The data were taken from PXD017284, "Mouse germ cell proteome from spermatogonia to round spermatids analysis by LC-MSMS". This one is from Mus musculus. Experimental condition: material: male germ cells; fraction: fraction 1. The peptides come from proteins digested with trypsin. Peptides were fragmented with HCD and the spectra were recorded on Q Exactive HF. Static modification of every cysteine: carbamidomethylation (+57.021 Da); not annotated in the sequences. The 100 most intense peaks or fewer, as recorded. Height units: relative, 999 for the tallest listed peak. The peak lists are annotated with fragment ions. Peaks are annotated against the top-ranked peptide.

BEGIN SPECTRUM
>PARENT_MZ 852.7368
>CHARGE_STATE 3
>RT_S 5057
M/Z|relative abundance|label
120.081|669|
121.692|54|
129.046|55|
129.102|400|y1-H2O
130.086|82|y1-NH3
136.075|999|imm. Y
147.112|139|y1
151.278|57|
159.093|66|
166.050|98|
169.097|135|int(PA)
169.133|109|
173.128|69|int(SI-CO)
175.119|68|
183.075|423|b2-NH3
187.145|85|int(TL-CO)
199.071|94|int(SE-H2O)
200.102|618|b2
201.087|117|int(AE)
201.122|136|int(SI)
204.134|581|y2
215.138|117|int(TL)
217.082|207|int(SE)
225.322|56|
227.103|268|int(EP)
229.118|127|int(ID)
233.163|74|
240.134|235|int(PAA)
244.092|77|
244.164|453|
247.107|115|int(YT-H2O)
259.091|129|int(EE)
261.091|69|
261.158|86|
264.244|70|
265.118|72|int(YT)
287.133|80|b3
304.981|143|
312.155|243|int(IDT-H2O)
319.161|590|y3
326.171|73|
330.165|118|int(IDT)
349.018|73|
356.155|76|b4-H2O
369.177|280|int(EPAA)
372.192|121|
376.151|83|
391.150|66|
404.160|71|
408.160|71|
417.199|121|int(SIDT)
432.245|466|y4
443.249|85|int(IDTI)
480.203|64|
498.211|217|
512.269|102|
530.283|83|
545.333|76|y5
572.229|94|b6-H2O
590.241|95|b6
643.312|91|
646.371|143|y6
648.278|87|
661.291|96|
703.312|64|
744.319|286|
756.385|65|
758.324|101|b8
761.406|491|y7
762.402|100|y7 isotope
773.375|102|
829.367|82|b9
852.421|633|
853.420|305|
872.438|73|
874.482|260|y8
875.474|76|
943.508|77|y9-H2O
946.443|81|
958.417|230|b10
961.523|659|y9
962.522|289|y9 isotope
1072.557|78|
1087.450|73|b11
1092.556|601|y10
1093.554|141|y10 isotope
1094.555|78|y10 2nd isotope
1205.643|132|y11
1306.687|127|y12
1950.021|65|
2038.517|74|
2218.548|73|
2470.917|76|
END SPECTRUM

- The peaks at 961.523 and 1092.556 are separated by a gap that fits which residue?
  It works out to 131.033, which fits methionine (M) (residue mass 131.040).

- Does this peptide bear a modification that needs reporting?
  Yes, namely deamidation on N22.

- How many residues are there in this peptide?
  Residues: 24.

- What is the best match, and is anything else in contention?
  AQSSSEPAAEEYTLMSIDTIIN[+0.9840]GK, near certain, 99%

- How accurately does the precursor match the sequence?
  Expected m/z 852.7389; deviation -2.5 ppm.